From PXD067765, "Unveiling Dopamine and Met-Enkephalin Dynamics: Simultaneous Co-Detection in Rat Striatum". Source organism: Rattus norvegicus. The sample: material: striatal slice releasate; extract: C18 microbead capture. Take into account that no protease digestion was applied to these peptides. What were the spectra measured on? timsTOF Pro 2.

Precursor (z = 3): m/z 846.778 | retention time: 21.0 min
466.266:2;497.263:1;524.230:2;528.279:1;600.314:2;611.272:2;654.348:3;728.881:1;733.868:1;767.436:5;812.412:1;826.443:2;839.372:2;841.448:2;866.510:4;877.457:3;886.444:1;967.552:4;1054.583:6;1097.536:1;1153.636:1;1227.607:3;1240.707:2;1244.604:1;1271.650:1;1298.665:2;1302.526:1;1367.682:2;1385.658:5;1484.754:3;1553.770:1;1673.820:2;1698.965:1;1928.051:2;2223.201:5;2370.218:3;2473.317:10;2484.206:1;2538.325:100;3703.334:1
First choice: PAM[Oxidation]HASLDKFLASVSTVLTSKYR, very high
PTMs: oxidation on M3
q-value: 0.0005
Precursor neutral mass: 2537.312 Da
Ion assignments: 2538.325 [prec], 1054.583 [y9], 767.436 [y6], 2223.201 [y20], 1385.658 [b13], 866.510 [y7], 967.552 [y8], 1227.607 [b11], 654.348 [y5], 1484.754 [b14], 2370.218 [y21], 877.457 [b17-H2O 2+], 839.372 [b8], 1240.707 [y11], 841.448 [y15-H2O 2+], 1367.682 [b13-H2O], 1928.051 [y17], 611.272 [b6], 524.230 [b5], 466.266 [y3], 1298.665 [b12], 1097.536 [b10-NH3], 1153.636 [y10], 1553.770 [b15-H2O], 886.444 [b17 2+], 733.868 [b14-H2O 2+]